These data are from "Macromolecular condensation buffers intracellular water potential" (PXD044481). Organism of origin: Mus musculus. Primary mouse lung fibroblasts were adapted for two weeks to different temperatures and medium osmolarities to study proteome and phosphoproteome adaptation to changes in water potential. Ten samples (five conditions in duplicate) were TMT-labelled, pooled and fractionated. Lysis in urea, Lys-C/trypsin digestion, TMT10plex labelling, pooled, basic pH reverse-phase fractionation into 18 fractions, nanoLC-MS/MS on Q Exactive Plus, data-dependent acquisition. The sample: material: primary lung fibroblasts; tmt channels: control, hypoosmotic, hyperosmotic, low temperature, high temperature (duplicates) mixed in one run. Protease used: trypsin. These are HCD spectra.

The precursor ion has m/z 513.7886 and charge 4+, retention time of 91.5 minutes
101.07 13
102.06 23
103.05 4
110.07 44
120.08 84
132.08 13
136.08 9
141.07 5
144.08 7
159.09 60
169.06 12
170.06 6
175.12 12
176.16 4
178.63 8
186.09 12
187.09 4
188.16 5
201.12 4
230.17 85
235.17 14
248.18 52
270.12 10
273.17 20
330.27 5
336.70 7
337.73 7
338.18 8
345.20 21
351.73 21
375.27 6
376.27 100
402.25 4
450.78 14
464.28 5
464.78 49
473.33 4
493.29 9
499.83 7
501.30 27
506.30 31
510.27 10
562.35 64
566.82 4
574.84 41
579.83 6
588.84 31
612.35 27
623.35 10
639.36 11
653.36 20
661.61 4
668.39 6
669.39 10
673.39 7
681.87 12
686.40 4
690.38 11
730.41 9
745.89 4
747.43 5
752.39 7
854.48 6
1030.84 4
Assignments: {"immonium Q": 101.07, "immonium E": 102.06, "immonium F": 120.08, "immonium W": 159.09, "GQ internal": 186.09, "intact tag": 230.17, "y2-NH3 2+": 273.17, "b1": 345.20, "b2 2+": 351.73, "y1": 376.27, "b4 2+": 464.78, "b5-H2O 2+": 506.30, "y2": 562.35, "b6-H2O 2+": 579.83, "b6 2+": 588.84, "b7 2+": 653.36, "y3-NH3": 673.39, "b8 2+": 681.87, "y4-NH3": 730.41, "b9 2+": 745.89, "y4": 747.43, "y10 2+": 854.48}
Assignment: [+229.1629]-DK[+229.1629]PETFEGQWK[+229.1629]
Probability correct: 0.99
Mods: a TMT 6/10/11-plex tag on the N-terminus, a TMT 6/10/11-plex tag on K2 and a TMT 6/10/11-plex tag on K11
Elemental formula: C86[13C]12H149N18[15N]3O26
Theoretical neutral mass: 2051.1296 Da
Species: Mus musculus
Order taken from the database: P3-E4, T5-F6